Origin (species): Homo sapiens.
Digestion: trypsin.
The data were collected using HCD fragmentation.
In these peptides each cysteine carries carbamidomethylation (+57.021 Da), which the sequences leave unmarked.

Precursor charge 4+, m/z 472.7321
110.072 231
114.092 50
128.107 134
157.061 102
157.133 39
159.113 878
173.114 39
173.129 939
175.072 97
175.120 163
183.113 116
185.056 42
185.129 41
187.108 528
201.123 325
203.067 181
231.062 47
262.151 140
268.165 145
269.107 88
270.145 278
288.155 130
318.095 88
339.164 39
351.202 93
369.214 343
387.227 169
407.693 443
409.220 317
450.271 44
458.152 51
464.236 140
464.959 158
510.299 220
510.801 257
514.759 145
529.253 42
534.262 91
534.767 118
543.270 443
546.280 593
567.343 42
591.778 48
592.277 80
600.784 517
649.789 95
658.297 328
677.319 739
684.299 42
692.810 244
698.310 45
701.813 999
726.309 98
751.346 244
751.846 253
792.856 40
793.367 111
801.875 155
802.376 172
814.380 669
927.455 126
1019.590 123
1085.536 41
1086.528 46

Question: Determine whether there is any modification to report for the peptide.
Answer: Modifications to report: none.

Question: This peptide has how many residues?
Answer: A total of 17 residues.

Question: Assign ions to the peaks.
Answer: 110.07 [immonium H]; 159.11 [a2]; 173.13 [internal-VT-CO]; 175.07 [internal-SD-CO]; 175.12 [y1]; 183.11 [internal-VT-H2O]; 185.06 [internal-SD-H2O]; 187.11 [b2]; 201.12 [internal-VT]; 203.07 [internal-SD]; 231.06 [internal-DD]; 262.15 [y2]; 268.17 [b3-H2O]; 269.11 [internal-HM]; 270.15 [internal-SVT-H2O]; 288.16 [internal-SVT]; 318.10 [internal-SDD]; 339.16 [y5 2+]; 369.21 [b4-H2O]; 387.23 [b4]; 407.69 [y6 2+]; 409.22 [y3]; 464.24 [y7 2+]; 514.76 [y8 2+]; 529.25 [y4-NH3]; 534.26 [y9-H2O 2+]; 534.77 [y9-H2O 2+ iso1]; 543.27 [y9 2+]; 546.28 [y4]; 591.78 [y10-H2O 2+]; 600.78 [y10 2+]; 649.79 [y11-NH3 2+]; 658.30 [y11 2+]; 677.32 [y5]; 692.81 [y12-H2O 2+]; 701.81 [y12 2+]; 751.35 [y13 2+]; 751.85 [y13 2+ iso1]; 801.88 [y14 2+]; 802.38 [y14 2+ iso1]; 814.38 [y6]; 927.46 [y7]; 1085.54 [y9]

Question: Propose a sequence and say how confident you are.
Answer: VSVTVSDDGTLHMHFSR (99%)

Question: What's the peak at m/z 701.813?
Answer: m/z 701.813 = y12 2+; the last 12 residues (SDDGTLHMHFSR), charge 2+.